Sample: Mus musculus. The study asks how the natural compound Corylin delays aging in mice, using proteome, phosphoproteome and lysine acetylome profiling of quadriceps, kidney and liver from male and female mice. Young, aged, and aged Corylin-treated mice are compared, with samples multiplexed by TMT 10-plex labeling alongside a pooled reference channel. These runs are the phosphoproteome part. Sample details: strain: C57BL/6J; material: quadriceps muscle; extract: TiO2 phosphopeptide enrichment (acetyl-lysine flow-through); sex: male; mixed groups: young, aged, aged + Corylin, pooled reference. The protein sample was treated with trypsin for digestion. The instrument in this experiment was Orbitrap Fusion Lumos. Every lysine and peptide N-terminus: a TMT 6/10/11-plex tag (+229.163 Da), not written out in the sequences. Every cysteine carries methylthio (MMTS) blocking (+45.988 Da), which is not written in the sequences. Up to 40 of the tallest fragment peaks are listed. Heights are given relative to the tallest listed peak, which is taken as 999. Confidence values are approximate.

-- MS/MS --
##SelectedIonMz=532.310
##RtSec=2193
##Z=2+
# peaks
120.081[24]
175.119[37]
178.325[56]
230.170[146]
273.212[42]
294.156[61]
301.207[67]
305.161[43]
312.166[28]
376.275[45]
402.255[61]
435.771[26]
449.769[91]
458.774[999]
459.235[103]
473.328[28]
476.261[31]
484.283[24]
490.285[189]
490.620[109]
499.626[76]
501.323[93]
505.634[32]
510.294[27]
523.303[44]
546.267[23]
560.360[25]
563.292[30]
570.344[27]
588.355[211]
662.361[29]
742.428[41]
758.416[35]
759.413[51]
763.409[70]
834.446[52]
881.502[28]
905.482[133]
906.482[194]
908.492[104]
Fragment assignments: 476.261 (y4+); 563.292 (y5+ +S); 662.361 (y6+ +V); 763.409 (y7+ +T); 301.207 (b1+ +A); 402.255 (b2+ +T); 501.323 (b3+ +V); 588.355 (b4+ +S); 742.428 (b6+ +PG); 449.769 (b7++ +R); 305.161 (y2-NH3+); 459.235 (y4-NH3+); 546.267 (y5-NH3+); 570.344 (b4-H2O+); 881.502 (b7-NH3+); 273.212 (a1+); 473.328 (a3+); 560.360 (a4+); 523.303 (precursor-H2O++); 120.081 (imm. F); 230.170 (cleaved tag)
Assignment: ATVSPGRF - 0.99
Modifications: only the fixed ones
Formula: C45[13C]4H79N12[15N]O13
Protein: Transmembrane protein 177 (Tmem177, Q8BPE4)
Species: Mus musculus